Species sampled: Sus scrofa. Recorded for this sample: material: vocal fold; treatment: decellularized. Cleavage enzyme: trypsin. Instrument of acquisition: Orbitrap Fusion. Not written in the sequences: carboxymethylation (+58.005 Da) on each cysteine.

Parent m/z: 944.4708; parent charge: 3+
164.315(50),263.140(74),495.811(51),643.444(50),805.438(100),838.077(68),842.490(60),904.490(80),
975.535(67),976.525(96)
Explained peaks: 805.438 = y8 | 904.490 = y9 +V | 975.535 = y10 +A
Top candidate: ADLLVCNCALATLGDPAVAVGNMAATLK
How sure: low, 60%
Observed mass: 2830.391 Da